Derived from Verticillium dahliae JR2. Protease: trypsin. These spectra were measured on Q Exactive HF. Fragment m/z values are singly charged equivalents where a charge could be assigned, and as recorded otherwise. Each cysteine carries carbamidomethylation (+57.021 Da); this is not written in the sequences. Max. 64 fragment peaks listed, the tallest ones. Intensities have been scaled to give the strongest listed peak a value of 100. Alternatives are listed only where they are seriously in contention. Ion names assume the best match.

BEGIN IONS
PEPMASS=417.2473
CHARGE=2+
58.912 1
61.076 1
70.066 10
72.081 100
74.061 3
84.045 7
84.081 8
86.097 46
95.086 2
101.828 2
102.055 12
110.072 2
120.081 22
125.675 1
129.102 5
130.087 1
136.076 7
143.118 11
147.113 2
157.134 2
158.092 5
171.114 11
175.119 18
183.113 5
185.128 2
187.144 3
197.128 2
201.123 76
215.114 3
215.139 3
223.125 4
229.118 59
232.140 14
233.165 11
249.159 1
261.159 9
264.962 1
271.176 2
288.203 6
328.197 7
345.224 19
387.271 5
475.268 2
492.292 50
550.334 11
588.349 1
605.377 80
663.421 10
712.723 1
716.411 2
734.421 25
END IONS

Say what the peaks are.
175.12: y1 +R, 232.14: y2 +G, 345.22: y3 +L, 492.29: y4 +F, 605.38: y5 +I, 734.42: y6 +E, 229.12: b2 +VE, 158.09: y1-NH3, 215.11: y2-NH3, 328.20: y3-NH3, 475.27: y4-NH3, 588.35: y5-NH3, 716.41: y6-H2O, 201.12: a2, 143.12: internal LG-CO, 171.11: internal LG, 233.17: internal IF-CO, 261.16: internal IF, 72.08: imm V, 84.05: imm E-H2O, 86.10: imm L/I, 102.06: imm E, 120.08: imm F

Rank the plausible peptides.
{"VEIFLGR": "99%"}

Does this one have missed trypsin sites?
None present.

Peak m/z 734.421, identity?
Identity of m/z 734.421: y6 - the last 6 residues (EIFLGR), charge 1+.

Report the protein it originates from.
Pyruvate decarboxylase (VDGE_00903, A0A444S9I2), residues 558 to 564; it is shared, with other genes numbering 1.

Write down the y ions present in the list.
y1, y2, y3, y4, y5 and y6.